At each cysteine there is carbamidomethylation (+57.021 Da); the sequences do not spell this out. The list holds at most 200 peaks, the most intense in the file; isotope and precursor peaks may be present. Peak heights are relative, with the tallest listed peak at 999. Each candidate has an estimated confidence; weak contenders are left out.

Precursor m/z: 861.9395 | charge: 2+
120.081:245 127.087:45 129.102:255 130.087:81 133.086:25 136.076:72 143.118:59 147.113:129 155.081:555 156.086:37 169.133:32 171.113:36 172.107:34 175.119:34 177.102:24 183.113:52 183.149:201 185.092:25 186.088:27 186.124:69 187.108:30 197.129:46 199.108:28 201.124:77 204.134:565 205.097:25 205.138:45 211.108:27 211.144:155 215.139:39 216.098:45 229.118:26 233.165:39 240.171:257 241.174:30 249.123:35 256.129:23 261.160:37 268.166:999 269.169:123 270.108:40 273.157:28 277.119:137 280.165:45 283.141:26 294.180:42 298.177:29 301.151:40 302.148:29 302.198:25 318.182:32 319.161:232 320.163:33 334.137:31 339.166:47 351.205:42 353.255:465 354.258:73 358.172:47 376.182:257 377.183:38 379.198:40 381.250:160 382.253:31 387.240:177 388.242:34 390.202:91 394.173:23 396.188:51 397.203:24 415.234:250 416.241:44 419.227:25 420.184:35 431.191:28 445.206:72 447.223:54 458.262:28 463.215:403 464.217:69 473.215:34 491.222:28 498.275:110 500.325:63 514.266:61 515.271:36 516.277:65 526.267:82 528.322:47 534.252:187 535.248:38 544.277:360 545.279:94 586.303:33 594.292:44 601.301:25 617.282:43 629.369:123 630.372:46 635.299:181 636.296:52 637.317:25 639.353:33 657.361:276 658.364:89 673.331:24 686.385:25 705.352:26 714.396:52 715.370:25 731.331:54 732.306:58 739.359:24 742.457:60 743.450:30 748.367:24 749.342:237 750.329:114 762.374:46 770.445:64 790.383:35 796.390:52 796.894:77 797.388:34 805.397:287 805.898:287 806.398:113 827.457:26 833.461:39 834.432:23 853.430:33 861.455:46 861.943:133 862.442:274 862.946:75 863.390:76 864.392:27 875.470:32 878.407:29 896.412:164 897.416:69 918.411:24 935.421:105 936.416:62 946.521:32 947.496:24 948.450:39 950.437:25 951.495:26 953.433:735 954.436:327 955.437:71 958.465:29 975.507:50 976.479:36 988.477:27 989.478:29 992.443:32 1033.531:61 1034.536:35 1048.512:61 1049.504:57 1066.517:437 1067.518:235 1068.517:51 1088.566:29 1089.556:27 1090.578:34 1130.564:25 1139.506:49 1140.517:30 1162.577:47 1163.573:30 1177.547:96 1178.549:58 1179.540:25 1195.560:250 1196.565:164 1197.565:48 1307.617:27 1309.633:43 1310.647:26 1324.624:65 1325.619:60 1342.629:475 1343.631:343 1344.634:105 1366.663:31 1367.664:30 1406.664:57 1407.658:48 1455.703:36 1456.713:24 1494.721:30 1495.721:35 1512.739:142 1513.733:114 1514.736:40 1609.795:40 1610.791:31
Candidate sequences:
- IPGIFELGFNTASGN[Deamidated]GK	99%
Mods: deamidation on N15 | Calculated mass: 1721.8625 Da | Mass error: +1.2 ppm | Explained intensity: 78% | Bonds covered: 16 of 16 | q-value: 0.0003 | Precursor neutral mass: 1721.864 Da
Fragment matches: 268.166 (b3+), 953.433 (y10+), 204.134 (y2+), 155.081 (int. PG), 1342.629 (y13+), 353.255 (a4+), 1066.517 (y11+), 463.215 (y5+), 544.277 (int. PGIFE), 1343.631 (y13+ 13C), 954.436 (y10+ 13C), 805.397 (y16++), 805.898 (y16++ 13C), 657.361 (b6+), 862.442 (parent++ 13C), 376.182 (y4+), 240.171 (a3+), 129.102 (y1-H2O+), 1195.560 (y12+), 415.234 (int. PGIF), 120.081 (imm(F)), 749.342 (y8+), 1067.518 (y11+ 13C), 319.161 (y3+), 183.149 (a2+), 534.252 (y6+), 635.299 (y7+), 1196.565 (y12+ 13C), 896.412 (y9+), 381.250 (b4+), 211.144 (b2+), 1512.739 (y15+), 277.119 (int. FE), 861.943 (parent++), 147.113 (y1+), 629.369 (a6+), 269.169 (b3+ 13C), 1513.733 (y15+ 13C), 806.398 (y16++ 13C2), 1344.634 (y13+ 13C2), 935.421 (y10-H2O+), 1177.547 (y12-H2O+), 545.279 (int. PGIFE 13C), 390.202 (int. IFE), 658.364 (b6+ 13C), 130.087 (y1-NH3+), 796.894 (y16-H2O++ 13C), 862.946 (parent++ 13C2), 354.258 (a4+ 13C), 445.206 (y5-H2O+), 955.437 (y10+ 13C2), 186.124 (y2-H2O+), 897.416 (y9+ 13C), 464.217 (y5+ 13C), 1324.624 (y13-H2O+), 770.445 (b7+), 500.325 (a5+), 936.416 (y10-H2O+ 13C), 1048.512 (y11-H2O+), 1325.619 (y13-H2O+ 13C), 143.118 (int. GI-CO), 1178.549 (y12-H2O+ 13C), 731.331 (y8-H2O+), 447.223 (int. GIFE), 796.390 (y16-H2O++), 1068.517 (y11+ 13C2), 1197.565 (y12+ 13C2), 358.172 (y4-H2O+), 528.322 (b5+), 630.372 (a6+ 13C), 205.138 (y2+ 13C), 216.098 (int. NT), 127.087 (int. PG-CO), 416.241 (int. PGIF 13C), 301.151 (y3-H2O+), 1514.736 (y15+ 13C2), 1609.795 (y16+), 233.165 (int. IF-CO), 377.183 (y4+ 13C), 261.160 (int. IF), 156.086 (int. PG 13C), 171.113 (int. GI), 1455.703 (y14+), 249.123 (int. FE-CO), 1495.721 (y15-H2O+ 13C), 639.353 (b6-H2O+), 320.163 (y3+ 13C), 853.430 (parent-NH3++), 318.182 (int. GIF), 382.253 (b4+ 13C), 1610.791 (y16+ 13C), 1494.721 (y15-H2O+), 187.108 (y2-NH3+), 241.174 (a3+ 13C), 878.407 (y9-H2O+), 205.097 (int. GF), 1456.713 (y14+ 13C), 177.102 (int. GF-CO)

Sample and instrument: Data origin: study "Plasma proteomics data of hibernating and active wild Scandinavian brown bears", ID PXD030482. The sample was taken from Ursus arctos arctos. The digest was prepared with trypsin. Fragmentation by HCD; spectra measured on Q Exactive HF.